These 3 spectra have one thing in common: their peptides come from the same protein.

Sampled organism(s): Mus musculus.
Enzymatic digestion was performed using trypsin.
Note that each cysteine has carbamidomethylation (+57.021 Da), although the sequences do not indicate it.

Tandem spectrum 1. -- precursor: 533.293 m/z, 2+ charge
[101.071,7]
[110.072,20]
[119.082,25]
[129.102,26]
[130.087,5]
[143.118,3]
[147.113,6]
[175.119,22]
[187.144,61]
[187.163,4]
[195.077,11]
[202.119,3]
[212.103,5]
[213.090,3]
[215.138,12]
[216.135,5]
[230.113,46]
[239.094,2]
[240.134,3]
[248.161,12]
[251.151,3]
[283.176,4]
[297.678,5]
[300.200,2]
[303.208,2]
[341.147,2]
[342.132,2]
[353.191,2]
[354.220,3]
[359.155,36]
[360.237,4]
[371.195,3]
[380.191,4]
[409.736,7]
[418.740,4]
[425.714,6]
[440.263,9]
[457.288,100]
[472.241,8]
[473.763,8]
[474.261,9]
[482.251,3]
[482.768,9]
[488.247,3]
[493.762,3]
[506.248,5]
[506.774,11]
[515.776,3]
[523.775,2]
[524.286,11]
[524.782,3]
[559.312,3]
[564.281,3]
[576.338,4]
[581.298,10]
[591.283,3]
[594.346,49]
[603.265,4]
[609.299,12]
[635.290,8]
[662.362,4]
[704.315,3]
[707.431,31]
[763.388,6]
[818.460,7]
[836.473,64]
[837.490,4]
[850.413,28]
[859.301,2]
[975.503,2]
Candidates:
1. TQELHPGKR (firm)
Assigned peaks: 101.071 immonium Q; 110.072 immonium H; 175.119 y1; 202.119 a2; 212.103 b2-H2O; 213.090 b2-NH3; 230.113 b2; 251.151 int. LH; 283.176 int. PGK; 297.678 y5++; 341.147 b3-H2O; 342.132 b3-NH3; 354.220 y6++; 359.155 b3; 360.237 y3; 371.195 int. QEL; 380.191 int. ELH; 409.736 y7-H2O++; 418.740 y7++; 440.263 y4-NH3; 457.288 y4; 472.241 b4; 473.763 y8-H2O++; 474.261 y8-NH3++; 482.768 y8++; 524.286 prec-H2O++; 524.782 prec-NH3++; 591.283 b5-H2O; 594.346 y5; 609.299 b5; 707.431 y6; 818.460 y7-H2O; 836.473 y7

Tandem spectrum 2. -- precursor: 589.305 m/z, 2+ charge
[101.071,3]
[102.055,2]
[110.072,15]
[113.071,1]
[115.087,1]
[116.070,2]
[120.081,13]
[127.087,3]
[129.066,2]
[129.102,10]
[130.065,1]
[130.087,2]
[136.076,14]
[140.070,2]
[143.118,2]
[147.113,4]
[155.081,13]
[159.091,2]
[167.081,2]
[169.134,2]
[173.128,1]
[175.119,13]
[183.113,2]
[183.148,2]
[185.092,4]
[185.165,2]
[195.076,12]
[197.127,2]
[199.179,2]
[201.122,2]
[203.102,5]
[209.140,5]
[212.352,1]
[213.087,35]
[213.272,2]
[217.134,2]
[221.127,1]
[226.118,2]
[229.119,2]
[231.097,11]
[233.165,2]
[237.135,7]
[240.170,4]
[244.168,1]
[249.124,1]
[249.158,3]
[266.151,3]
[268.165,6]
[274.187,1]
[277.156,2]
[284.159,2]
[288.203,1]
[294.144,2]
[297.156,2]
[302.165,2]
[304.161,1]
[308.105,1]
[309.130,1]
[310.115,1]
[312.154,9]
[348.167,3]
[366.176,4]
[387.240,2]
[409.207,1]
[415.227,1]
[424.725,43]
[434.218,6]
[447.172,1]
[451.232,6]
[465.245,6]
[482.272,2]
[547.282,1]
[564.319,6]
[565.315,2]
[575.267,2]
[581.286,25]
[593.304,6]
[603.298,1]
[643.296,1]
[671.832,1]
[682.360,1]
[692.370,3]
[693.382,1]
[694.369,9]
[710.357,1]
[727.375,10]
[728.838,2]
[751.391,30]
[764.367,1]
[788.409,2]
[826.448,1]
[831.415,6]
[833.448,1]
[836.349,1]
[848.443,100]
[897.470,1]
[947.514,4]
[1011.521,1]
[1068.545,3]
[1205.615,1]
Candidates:
1. ETVPGIFCVR (firm)
Assigned peaks: 102.055 a1; 120.081 immonium F; 127.087 int. PG-CO; 155.081 int. PG; 169.134 int. VP-CO; 173.128 int. TV-CO; 175.119 y1; 183.113 int. TV-H2O; 197.127 int. VP; 201.122 int. TV; 203.102 a2; 213.087 b2-H2O; 231.097 b2; 268.165 int. PGI; 274.187 y2; 308.105 int. FC; 312.154 b3-H2O; 409.207 b4-H2O; 424.725 y7++; 434.218 y3; 575.267 int. PGIFC; 581.286 y4; 694.369 y5; 751.391 y6; 831.415 y7-NH3; 848.443 y7; 947.514 y8

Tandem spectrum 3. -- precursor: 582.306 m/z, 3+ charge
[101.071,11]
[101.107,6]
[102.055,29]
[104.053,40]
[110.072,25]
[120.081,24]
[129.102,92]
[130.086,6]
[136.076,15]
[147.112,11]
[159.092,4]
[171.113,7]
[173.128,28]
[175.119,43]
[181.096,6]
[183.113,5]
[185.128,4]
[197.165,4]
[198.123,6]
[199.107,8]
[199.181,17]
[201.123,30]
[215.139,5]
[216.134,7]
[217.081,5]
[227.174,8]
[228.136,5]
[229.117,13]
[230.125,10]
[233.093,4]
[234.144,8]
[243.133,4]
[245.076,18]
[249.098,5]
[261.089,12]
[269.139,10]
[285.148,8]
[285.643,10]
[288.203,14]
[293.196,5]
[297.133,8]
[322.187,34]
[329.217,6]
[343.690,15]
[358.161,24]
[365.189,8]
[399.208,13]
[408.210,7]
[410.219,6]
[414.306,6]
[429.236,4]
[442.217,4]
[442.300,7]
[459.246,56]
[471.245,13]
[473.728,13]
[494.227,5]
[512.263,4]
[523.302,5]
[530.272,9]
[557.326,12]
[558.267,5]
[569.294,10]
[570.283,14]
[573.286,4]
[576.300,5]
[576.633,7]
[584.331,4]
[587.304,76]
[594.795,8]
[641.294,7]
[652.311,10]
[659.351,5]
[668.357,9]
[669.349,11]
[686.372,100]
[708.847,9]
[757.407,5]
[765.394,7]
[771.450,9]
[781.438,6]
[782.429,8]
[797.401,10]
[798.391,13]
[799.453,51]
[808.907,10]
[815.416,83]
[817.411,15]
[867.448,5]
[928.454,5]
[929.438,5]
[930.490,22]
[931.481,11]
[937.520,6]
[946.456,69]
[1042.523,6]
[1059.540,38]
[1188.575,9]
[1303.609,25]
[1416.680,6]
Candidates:
1. KSLIDELMEVQHFR (firm)
Assigned peaks: 101.071 immonium Q; 101.107 a1; 102.055 immonium E; 104.053 immonium M; 110.072 immonium H; 120.081 immonium F; 173.128 int. SL-CO; 175.119 y1; 183.113 int. SL-H2O; 198.123 b2-H2O; 199.107 b2-NH3; 199.181 int. LI-CO; 201.123 int. SL; 215.139 int. EL-CO; 216.134 b2; 217.081 int. DE-CO; 227.174 int. LI; 228.136 int. VQ; 229.117 int. ID; 230.125 y3++; 233.093 int. ME-CO; 243.133 int. EL; 245.076 int. DE; 261.089 int. ME; 285.643 y4-NH3++; 322.187 y2; 329.217 b3; 343.690 b6++; 358.161 int. IDE; 399.208 y6-H2O++; 408.210 y6++; 414.306 a4; 429.236 int. SLID; 442.217 y3-NH3; 442.300 b4; 459.246 y3; 471.245 int. LIDE; 473.728 y7++; 512.263 int. VQHF; 530.272 b9++; 557.326 b5; 569.294 y4-H2O; 570.283 y4-NH3; 576.300 prec-H2O+++; 576.633 prec-NH3+++; 587.304 y4; 594.795 y9++; 652.311 y10++; 668.357 b6-H2O; 669.349 b6-NH3; 686.372 b6; 708.847 y11++; 765.394 y12++; 781.438 b7-H2O; 782.429 b7-NH3; 797.401 y6-H2O; 798.391 y6-NH3; 799.453 b7; 808.907 y13++; 815.416 y6; 928.454 y7-H2O; 929.438 y7-NH3; 930.490 b8; 946.456 y7; 1042.523 b9-NH3; 1059.540 b9; 1188.575 y9; 1303.609 y10; 1416.680 y11

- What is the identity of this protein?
  Sterol O-acyltransferase 2 (Soat2, O88908).

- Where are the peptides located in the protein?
  TQELHPGKR (92-100), KSLIDELMEVQHFR (107-120), ETVPGIFCVR (252-261).

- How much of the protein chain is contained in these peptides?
  33 of 525 residues covered (6%).